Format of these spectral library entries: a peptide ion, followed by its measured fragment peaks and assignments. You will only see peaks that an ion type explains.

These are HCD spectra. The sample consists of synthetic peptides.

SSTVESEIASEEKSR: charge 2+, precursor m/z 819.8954
{173.129, 170} int TV-CO
{175.118, 101} y1
{201.123, 104} int TV
{229.118, 90} int VE
{258.109, 806} b3-H2O
{262.150, 127} y2
{276.120, 275} b3
{330.167, 81} int TVE
{347.190, 81} a4
{357.177, 399} b4-H2O
{375.187, 140} b4
{390.242, 130} y3
{486.218, 117} b5-H2O
{504.229, 90} b5
{519.290, 154} y4
{568.280, 78} y10++
{573.256, 80} b6-H2O
{624.299, 77} y11-NH3++
{632.805, 119} y11++
{648.337, 128} y5
{682.342, 142} y12++
{702.292, 91} b7-H2O
{720.302, 69} b7
{732.862, 102} y13++
{735.363, 492} y6
{776.382, 66} y14++
{806.400, 1000} y7
{810.892, 76} p-H2O++
{811.390, 89} p-NH3++
{919.481, 648} y8
{1048.527, 341} y9
{1117.546, 69} y10-H2O
{1118.546, 73} y10-NH3
{1135.558, 965} y10
{1246.583, 157} y11-H2O
{1264.603, 876} y11
Chance of being right: 99%

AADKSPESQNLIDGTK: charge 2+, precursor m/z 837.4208
{115.087, 102} a2
{129.102, 1000} y1-H2O
{130.086, 77} y1-NH3
{143.082, 197} b2
{147.113, 138} y1
{198.124, 46} int KS-H2O
{199.109, 62} int PE-CO
{209.092, 99} int PE-H2O
{216.098, 56} int SQ
{216.134, 40} int KS
{227.102, 107} int PE
{244.129, 553} int DK
{248.161, 62} y2
{258.109, 141} b3
{286.141, 45} int IDG
{296.123, 64} int SPE-H2O
{305.182, 365} y3
{313.150, 56} int DKS-H2O
{314.134, 118} int SPE
{315.167, 49} int ADK
{330.141, 76} int SQN
{331.162, 130} int DKS
{368.193, 72} b4-H2O
{386.203, 166} b4
{402.200, 112} y4-H2O
{420.209, 305} y4
{442.195, 113} int PESQ
{443.228, 115} int SQNL
{455.224, 104} b5-H2O
{473.236, 501} b5
{533.295, 205} y5
{556.236, 108} int PESQN
{601.306, 59} y11++
{646.379, 129} y6
{669.319, 211} int PESQNL
{760.422, 157} y7
{975.512, 201} y9
{1104.556, 59} y10
{1201.607, 534} y11
{1271.615, 50} y12-NH3
{1288.630, 163} y12
Chance of being right: 99%